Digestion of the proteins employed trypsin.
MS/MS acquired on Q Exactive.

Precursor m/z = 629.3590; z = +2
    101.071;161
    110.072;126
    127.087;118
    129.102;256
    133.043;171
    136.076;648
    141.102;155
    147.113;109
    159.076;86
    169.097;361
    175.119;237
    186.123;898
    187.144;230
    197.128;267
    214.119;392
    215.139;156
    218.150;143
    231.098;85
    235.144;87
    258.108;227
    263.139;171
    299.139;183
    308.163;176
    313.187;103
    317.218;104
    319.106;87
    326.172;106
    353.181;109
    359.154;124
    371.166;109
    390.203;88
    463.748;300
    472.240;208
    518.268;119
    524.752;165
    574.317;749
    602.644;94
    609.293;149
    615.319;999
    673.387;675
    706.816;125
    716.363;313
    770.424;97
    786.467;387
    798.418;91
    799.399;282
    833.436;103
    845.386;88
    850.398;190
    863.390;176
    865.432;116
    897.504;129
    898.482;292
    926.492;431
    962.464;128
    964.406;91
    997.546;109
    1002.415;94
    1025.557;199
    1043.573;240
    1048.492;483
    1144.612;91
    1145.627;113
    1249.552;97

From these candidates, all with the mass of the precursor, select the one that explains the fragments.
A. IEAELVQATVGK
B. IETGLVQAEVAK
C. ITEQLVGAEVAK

ITEQLVGAEVAK, option C.

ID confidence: 99%
Ions assigned:
y1	147.113
y2	218.150
y3	317.218
y6	574.317
y7	673.387
y8	786.467
y10	1043.573
y11	1144.612
b2	215.139
b4	472.240
y1-18	129.102
y9-17	897.504
y10-18	1025.557
b2-18	197.128
b3-18	326.172
a2	187.144
int(GAE)	258.108
int(TEQ)	359.154
immonium Q	101.071